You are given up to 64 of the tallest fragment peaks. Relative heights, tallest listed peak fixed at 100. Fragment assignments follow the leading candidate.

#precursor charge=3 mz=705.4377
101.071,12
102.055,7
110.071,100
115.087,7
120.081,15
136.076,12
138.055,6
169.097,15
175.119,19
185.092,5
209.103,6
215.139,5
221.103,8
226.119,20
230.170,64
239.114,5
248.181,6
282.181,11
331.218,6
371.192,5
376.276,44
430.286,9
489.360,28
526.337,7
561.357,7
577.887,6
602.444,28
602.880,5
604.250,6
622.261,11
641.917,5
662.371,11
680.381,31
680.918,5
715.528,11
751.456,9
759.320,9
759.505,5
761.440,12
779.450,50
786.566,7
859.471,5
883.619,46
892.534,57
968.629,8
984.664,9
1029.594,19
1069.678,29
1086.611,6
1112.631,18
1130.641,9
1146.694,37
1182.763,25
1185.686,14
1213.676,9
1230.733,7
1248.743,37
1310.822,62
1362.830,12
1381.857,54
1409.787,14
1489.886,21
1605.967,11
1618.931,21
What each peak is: 110.071 -> imm H; 230.170 -> tag ion; 892.534 -> b6; 779.450 -> b5; 883.619 -> y6; 376.276 -> y1; 680.381 -> b4; 602.444 -> y3; 489.360 -> y2; 1029.594 -> b7; 1112.631 -> b8-H2O; 169.097 -> internal PA; 761.440 -> b5-H2O; 136.076 -> imm Y; 715.528 -> y4; 282.181 -> internal PAI; 662.371 -> b4-H2O; 1213.676 -> b9-H2O; 984.664 -> y7; 1130.641 -> b8; 751.456 -> a5; 430.286 -> b2; 221.103 -> internal HT-H2O; 786.566 -> y5; 331.218 -> b1; 602.880 -> y9-H2O²⁺; 239.114 -> internal HT; 371.192 -> internal TTPA
Putative peptide: [+229.1629]-TVYSVLHTTPAILLK[+229.1629]
Posterior probability: 0.99
Alternatives: none in contention
Chemical formula: C94[13C]8H170N20[15N]2O25
Mass error: -0.2 ppm
Cleavages seen: 13 of 14
Source protein: Polypeptide N-acetylgalactosaminyltransferase 6 (GALNT6, Q8NCL4)
Location: 196-210
Protein's organism: Homo sapiens
Measured neutral mass: 2113.291 Da
Stretches of unproven order: Y3-S4

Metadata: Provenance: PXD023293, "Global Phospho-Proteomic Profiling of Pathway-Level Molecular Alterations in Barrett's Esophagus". The sample material stems from Homo sapiens. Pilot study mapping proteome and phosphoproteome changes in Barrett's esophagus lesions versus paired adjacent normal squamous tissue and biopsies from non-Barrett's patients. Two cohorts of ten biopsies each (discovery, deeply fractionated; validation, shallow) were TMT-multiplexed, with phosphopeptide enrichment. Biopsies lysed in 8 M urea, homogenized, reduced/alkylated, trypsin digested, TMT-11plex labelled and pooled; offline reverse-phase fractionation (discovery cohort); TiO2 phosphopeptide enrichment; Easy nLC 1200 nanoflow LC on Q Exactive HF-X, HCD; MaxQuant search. Experimental condition: material: esophageal biopsy; multiplexed: Barrett's esophagus, paired adjacent normal and non-Barrett's control biopsies. Digestion protease: trypsin. The mass spectrometer was Q Exactive HF-X. Where isotope peaks gave a fragment's charge, it was converted to its singly charged m/z.